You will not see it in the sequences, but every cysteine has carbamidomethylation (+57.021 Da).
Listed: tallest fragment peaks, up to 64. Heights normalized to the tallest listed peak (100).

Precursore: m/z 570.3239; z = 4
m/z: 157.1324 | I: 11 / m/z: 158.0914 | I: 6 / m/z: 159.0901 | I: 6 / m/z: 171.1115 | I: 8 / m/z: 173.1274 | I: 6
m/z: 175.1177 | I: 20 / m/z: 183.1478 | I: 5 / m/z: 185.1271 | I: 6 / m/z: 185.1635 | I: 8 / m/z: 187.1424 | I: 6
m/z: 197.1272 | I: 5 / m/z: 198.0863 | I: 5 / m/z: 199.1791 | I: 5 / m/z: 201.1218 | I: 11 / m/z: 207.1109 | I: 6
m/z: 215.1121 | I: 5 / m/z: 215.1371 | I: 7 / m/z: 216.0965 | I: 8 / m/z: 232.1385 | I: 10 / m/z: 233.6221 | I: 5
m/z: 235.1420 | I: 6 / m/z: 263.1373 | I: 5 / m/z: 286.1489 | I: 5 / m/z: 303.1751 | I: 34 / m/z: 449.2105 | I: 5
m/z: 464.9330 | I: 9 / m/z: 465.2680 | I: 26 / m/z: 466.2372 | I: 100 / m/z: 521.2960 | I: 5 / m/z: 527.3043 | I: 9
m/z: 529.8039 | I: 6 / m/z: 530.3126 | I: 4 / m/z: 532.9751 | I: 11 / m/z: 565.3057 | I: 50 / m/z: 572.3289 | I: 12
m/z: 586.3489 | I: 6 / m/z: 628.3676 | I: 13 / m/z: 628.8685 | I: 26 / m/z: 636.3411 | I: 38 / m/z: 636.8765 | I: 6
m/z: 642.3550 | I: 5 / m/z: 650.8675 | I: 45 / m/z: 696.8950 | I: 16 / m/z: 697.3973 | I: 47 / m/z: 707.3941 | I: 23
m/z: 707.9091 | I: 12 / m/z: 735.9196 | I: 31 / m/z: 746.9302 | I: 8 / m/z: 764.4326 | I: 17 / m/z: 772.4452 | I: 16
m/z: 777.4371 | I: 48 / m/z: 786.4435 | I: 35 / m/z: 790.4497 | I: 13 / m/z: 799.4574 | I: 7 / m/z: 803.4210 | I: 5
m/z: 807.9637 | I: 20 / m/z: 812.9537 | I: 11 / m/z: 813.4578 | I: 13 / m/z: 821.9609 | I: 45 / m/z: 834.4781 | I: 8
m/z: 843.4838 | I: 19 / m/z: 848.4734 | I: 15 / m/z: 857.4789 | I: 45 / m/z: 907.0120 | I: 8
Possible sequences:
1. YNRLLRIELELGTAAVYAGR, 99%
Modifications: none
Elemental formula: C102H168N30O29
Matched intensity: 60%
Cleavages seen: 11 of 19
Peak assignments: y1-NH3 at 158.0914 | internal-LG at 171.1115 | y1 at 175.1177 | y2-NH3 at 215.1121 | y2 at 232.1385 | y4++ at 233.6221 | internal-VY-CO at 235.1420 | internal-VY at 263.1373 | y3-NH3 at 286.1489 | y3 at 303.1751 | y4-NH3 at 449.2105 | y4 at 466.2372 | b8-NH3++ at 521.2960 | b8++ at 529.8039 | y5 at 565.3057 | b9++ at 586.3489 | y6 at 636.3411 | b10-NH3++ at 642.3550 | b10++ at 650.8675 | b12++ at 735.9196 | b13-H2O++ at 777.4371 | b13++ at 786.4435 | b6-NH3 at 799.4574 | b14-H2O++ at 812.9537 | b14-H2O++ isotope at 813.4578 | b14++ at 821.9609 | b15-H2O++ at 848.4734 | b15++ at 857.4789 | b16++ at 907.0120

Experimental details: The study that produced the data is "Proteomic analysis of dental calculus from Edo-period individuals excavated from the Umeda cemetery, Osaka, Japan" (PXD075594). Sample conditions: organism: Homo sapiens; material: dental calculus (archaeological). Digested with trypsin. Instrument = Q Exactive Plus; fragmentation = HCD.